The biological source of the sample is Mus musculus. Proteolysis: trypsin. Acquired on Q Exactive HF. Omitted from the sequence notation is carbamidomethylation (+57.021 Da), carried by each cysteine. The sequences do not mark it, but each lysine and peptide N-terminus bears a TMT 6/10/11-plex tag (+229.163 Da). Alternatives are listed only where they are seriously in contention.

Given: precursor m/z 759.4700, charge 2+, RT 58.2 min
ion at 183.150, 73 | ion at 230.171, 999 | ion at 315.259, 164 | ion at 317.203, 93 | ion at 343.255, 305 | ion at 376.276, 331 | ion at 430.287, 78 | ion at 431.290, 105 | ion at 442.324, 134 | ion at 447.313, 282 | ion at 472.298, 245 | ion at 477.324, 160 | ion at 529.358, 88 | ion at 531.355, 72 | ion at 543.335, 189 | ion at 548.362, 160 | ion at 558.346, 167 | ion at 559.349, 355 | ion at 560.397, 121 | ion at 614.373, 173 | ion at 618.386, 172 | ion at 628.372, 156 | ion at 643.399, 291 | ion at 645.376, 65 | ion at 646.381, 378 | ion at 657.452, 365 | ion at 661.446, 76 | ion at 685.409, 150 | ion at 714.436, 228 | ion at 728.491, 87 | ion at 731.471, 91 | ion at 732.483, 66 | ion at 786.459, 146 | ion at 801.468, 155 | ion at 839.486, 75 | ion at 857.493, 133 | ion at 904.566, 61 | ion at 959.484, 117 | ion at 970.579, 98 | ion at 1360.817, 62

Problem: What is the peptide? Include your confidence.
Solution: LEAAATALATK
Confidence: high, 99%

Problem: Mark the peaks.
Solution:
mz,ion
230.17,cleaved tag
315.26,a1
343.26,b1
376.28,y1
472.30,b2
477.32,y2
543.34,b3
548.36,y3
614.37,b4
661.45,y4
685.41,b5
732.48,y5
786.46,b6
839.49,b7-H2O
857.49,b7
904.57,y7
970.58,b8

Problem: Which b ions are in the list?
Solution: b1, b2, b3, b4, b5, b6, b7 and b8.